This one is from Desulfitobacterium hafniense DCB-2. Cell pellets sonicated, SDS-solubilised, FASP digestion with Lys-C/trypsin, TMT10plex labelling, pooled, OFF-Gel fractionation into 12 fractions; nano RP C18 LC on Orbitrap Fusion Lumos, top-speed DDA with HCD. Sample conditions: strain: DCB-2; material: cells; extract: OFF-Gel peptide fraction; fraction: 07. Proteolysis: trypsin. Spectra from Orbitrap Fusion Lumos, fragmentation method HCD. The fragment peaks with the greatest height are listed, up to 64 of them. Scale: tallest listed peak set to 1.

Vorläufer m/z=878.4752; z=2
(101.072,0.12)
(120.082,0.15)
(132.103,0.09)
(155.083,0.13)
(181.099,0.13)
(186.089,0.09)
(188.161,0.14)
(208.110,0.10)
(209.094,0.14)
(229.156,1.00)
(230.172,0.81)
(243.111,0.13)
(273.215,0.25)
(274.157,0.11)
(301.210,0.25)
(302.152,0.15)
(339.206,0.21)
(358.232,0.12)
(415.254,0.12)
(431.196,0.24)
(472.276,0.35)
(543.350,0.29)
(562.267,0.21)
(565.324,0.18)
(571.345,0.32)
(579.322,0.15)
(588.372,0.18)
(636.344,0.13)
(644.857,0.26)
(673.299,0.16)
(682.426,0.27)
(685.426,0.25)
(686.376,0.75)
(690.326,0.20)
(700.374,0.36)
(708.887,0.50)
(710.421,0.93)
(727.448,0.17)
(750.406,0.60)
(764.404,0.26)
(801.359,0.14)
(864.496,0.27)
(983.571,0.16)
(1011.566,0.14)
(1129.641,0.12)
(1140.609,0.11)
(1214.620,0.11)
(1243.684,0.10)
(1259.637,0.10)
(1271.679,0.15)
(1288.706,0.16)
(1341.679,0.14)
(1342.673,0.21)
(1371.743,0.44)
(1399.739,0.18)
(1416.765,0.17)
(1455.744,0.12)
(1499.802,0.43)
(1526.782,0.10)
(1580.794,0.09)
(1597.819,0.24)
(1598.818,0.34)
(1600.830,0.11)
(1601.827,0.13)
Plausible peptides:
- (+229.16)-AGGGVRPGFEGGQQPL 99%
Theoretical neutral mass: 1754.9267 Da
Precursor error: +5.2 ppm
Backbone bonds with an ion: 11 of 15
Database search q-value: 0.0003
Source protein: Large ribosomal subunit protein uL15 (rplO, B8G1Y5)
Residues: 42-57
Species: Desulfitobacterium hafniense
Neutral mass: 1754.936 Da
Marked peaks: 132.103 (y(1)), 229.156 (y(2)), 1455.744 (y(15)), 301.210 (b(1)), 358.232 (b(2)), 415.254 (b(3)), 472.276 (b(4)), 571.345 (b(5)), 727.448 (b(6)), 579.322 (b(10)^2), 1271.679 (b(12)), 636.344 (b(12)^2), 1399.739 (b(13)), 700.374 (b(13)^2), 764.404 (b(14)^2), 339.206 (y(3)-H2O), 710.421 (b(6)-NH3), 864.496 (b(8)-NH3), 1011.566 (b(9)-NH3), 1140.609 (b(10)-NH3), 273.215 (a(1)), 543.350 (a(5)), 1243.684 (a(12)), 1371.743 (a(13)), 243.111 (internal-GGQ), 302.152 (internal-PGF), 431.196 (internal-PGFE), 101.072 (imm Q), 120.082 (imm F), 230.172 (cleaved tag)